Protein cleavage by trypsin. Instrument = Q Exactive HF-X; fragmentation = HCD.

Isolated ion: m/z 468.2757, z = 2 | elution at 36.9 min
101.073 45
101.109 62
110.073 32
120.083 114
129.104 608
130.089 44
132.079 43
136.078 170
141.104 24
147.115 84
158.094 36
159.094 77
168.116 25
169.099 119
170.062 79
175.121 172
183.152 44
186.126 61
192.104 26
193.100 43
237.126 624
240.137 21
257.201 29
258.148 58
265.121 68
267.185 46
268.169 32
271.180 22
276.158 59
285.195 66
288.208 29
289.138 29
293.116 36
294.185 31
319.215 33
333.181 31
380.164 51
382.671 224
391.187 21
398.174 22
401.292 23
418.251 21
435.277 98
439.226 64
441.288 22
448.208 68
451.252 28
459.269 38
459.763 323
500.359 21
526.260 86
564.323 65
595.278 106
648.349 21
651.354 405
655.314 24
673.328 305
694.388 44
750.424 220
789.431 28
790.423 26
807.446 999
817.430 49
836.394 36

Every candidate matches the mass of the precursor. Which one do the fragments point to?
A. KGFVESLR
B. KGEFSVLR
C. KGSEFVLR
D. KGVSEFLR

Option D.

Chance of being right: 0.99
Assigned peaks: 101.109 = a1 | 120.083 = Imm-F | 158.094 = y1-NH3 | 168.116 = b2-H2O | 169.099 = b2-NH3 | 175.121 = y1 | 186.126 = b2 | 257.201 = a3 | 267.185 = b3-H2O | 268.169 = b3-NH3 | 271.180 = y2-NH3 | 285.195 = b3 | 288.208 = y2 | 418.251 = y3-NH3 | 435.277 = y3 | 459.269 = prec-H2O++ | 459.763 = prec-NH3++ | 564.323 = y4 | 648.349 = b6 | 651.354 = y5 | 750.424 = y6 | 789.431 = y7-H2O | 790.423 = y7-NH3 | 807.446 = y7